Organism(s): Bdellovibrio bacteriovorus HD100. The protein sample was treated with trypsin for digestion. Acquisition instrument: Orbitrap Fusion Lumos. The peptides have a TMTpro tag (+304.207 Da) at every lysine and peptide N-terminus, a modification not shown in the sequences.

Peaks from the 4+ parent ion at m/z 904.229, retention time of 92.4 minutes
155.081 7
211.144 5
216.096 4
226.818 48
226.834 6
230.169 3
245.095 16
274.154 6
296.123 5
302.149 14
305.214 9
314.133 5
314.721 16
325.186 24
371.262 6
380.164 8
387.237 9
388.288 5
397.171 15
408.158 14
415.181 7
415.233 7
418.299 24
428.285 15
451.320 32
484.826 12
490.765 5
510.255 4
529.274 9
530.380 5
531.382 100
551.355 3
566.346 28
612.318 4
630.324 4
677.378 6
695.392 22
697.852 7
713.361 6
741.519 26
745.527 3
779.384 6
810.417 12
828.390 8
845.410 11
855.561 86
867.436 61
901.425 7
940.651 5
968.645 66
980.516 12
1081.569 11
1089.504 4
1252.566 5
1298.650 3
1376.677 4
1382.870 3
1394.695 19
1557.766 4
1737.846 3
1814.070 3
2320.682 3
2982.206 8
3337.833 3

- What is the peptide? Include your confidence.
  1) LLPLNIPGFINTTNPM(ox)YPSETIGDEDK, 0.99

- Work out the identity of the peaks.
  531.382 is b2; 855.561 is b5; 968.645 is b6; 867.436 is y5; 451.320 is y1; 566.346 is y2; 741.519 is b4; 325.186 is int. PLN; 418.299 is b1; 695.392 is y3; 1394.695 is y10; 245.095 is int. PM(ox); 302.149 is int. PGF; 408.158 is int. PM(ox)Y; 810.417 is y4; 980.516 is y6; 1081.569 is y7; 305.214 is cleaved tag; 529.274 is int. PGFIN; 415.181 is int. PSET; 155.081 is int. PG; 415.233 is int. IPGF; 901.425 is y13++; 697.852 is y10++; 779.384 is y11++; 677.378 is y3-H2O; 940.651 is a6; 490.765 is y6++; 211.144 is int. LP; 296.123 is int. PSE-H2O; 314.133 is int. PSE; 630.324 is int. PGFINT; 1557.766 is y11; 216.096 is int. NT; 1376.677 is y10-H2O; 1382.870 is b10; 1737.846 is y13-CH4SO